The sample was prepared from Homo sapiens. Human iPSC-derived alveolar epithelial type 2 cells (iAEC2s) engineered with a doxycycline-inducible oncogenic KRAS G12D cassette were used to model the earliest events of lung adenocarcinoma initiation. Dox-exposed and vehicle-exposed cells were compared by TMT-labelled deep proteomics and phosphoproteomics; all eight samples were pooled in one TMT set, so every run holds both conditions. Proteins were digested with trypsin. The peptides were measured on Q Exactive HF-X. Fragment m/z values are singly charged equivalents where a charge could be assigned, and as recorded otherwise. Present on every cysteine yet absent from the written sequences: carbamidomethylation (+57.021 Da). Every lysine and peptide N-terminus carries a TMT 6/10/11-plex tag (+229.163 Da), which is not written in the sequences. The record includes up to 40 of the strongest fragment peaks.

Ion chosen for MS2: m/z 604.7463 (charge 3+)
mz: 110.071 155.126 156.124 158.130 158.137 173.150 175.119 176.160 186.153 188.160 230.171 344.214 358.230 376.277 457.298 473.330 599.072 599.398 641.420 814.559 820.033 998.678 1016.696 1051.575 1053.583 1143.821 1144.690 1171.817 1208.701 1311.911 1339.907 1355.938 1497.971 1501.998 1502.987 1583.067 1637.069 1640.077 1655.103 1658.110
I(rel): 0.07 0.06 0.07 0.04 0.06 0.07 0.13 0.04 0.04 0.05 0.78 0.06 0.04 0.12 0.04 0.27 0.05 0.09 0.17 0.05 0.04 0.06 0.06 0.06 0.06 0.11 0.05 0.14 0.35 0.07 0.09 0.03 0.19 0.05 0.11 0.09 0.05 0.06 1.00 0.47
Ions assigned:
  230.171 intact tag
  344.214 b1
  376.277 y1
  457.298 b2
  473.330 y2
  599.072 precursor-NH3³⁺
  641.420 y4
  814.559 b3
  998.678 y5
  1143.821 a4
  1171.817 b4
  1311.911 a6
  1339.907 b6
  1355.938 y6
Rank 1: NLKKPAPK, high, 99%
Mods: only the fixed ones; Molecular formula: C73[13C]16H154N16[15N]4O18; Precursor mass error: +0.1 ppm; Matched intensity: 38%; Bonds covered: 6 of 7; Species: Homo sapiens; Observed mass: 1811.217 Da